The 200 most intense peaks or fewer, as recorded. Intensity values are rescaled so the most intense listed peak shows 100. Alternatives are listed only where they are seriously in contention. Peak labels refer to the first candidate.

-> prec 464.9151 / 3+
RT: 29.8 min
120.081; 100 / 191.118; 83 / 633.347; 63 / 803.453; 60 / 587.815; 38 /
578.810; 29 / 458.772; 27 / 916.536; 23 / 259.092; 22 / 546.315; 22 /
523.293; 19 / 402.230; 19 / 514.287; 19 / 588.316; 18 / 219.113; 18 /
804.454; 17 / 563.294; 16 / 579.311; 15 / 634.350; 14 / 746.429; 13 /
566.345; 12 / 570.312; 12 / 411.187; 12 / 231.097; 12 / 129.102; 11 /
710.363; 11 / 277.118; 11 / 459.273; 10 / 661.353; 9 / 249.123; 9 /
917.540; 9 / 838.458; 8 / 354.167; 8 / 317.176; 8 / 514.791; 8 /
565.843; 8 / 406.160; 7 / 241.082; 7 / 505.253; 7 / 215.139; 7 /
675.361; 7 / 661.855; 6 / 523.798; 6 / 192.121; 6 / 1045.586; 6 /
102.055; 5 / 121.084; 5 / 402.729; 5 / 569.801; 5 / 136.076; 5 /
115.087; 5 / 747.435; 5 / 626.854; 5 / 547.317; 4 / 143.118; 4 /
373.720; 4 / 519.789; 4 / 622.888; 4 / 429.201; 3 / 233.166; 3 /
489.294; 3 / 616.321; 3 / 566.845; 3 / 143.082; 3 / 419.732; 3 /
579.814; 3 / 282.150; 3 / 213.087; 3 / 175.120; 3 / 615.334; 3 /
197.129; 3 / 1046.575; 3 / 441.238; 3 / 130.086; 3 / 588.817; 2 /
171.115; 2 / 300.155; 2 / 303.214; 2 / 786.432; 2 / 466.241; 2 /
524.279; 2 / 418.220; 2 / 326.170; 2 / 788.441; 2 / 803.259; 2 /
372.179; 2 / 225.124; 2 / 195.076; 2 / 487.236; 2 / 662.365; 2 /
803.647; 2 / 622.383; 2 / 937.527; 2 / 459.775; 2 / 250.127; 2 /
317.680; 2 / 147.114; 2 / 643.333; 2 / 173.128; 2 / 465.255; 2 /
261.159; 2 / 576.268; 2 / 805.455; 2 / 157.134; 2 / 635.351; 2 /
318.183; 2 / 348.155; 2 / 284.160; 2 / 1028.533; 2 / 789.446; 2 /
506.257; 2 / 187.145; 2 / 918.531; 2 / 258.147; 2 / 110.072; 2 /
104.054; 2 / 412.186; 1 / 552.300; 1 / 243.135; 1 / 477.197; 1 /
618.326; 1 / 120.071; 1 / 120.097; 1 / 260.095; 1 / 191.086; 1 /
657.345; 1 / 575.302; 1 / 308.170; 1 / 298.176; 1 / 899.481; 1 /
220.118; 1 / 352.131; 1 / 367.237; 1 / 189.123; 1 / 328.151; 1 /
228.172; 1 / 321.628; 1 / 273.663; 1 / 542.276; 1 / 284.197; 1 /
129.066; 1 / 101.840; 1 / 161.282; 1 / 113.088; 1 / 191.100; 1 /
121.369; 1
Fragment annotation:
102.055: imm(E)
120.081: imm(F)
121.084: imm(F) isotope
129.102: y1-H2O
130.086: y1-NH3
143.118: LG-CO internal
147.114: y1
171.115: LG internal
191.118: a2
192.121: a2 isotope
215.139: EL-CO internal
219.113: b2
220.118: b2 isotope
225.124: EL-H2O internal
231.097: EE-CO internal
241.082: EE-H2O internal
243.135: EL internal
249.123: FE-CO internal
250.127: FE-CO internal isotope
258.147: GLS internal
259.092: EE internal
260.095: EE internal isotope
273.663: y4++
277.118: FE internal
284.197: LGL internal
300.155: ELG internal
303.214: y2
308.170: y5-H2O++
317.176: y5++
317.680: y5++ isotope
348.155: b3
354.167: EEL-H2O internal
372.179: EEL internal
373.720: y6++
402.230: y7++
402.729: y7++ isotope
406.160: FEE internal
429.201: EELG internal
441.238: y11+++
458.772: y8++
459.273: y8++ isotope
459.775: y8++ 2nd isotope
477.197: b4
489.294: y3
514.287: y9-H2O++
514.791: y9-H2O++ isotope
523.293: y9++
523.798: y9++ isotope
546.315: y4
547.317: y4 isotope
578.810: y10-H2O++
579.311: y10-H2O++ isotope
579.814: y10-H2O++ 2nd isotope
587.815: y10++
588.316: y10++ isotope
588.817: y10++ 2nd isotope
615.334: y5-H2O
616.321: y5-NH3
633.347: y5
634.350: y5 isotope
635.351: y5 2nd isotope
661.353: y11++
661.855: y11++ isotope
746.429: y6
747.435: y6 isotope
786.432: y7-NH3
803.453: y7
804.454: y7 isotope
805.455: y7 2nd isotope
916.536: y8
917.540: y8 isotope
1045.586: y9
Top hit: AFEELGLSGWRK
Confidence: 0.99
Elemental formula: C64H97N17O18 | Monoisotopic mass: 1391.7197 Da | Error: +2.7 ppm | Intensity explained: 79% | Source protein: Hydroxymethylbilane synthase (Amuc_0090, B2ULP1) | Taxon: Akkermansia muciniphila | Neutral mass: 1391.723 Da | Residues whose order the peaks leave open: none

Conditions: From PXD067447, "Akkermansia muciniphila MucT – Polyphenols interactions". The sample was taken from Akkermansia muciniphila ATCC BAA-835. Experimental condition: strain: MucT (ATCC BAA-835); material: cells; medium: basal medium; treatment: vehicle control; time: 21 h. Protein cleavage by trypsin. These are HCD spectra acquired on Orbitrap Exploris 480.